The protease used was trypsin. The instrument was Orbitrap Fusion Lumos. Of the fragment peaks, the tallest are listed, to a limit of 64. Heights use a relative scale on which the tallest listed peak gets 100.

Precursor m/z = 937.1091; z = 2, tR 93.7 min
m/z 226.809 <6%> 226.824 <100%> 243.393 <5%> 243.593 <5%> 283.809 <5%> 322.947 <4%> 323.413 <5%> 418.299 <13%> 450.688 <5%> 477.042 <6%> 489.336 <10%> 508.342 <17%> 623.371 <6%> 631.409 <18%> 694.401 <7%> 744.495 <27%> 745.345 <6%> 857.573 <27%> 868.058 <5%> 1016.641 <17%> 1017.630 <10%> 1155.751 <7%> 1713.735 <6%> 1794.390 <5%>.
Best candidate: (+304.21)-LAAALLPLLANGK(+304.21) - very high
Modifications: a TMTpro tag on the N-terminus and a TMTpro tag on K13
Formula: C75[13C]14H155N17[15N]4O21
Precursor mass error: -1.1 ppm
Explained intensity: 40%
Backbone bonds with an ion: 6 of 12
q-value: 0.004
Residues whose order the peaks leave open: P7-N11, G12-K13
Marked peaks:
- y2 +GK(+304.21), 508.342
- y7, 1016.641
- b1 +(+304.21)-L, 418.299
- b2 +A, 489.336
- b4 +AA, 631.409
- b5 +L, 744.495
- b6 +L, 857.573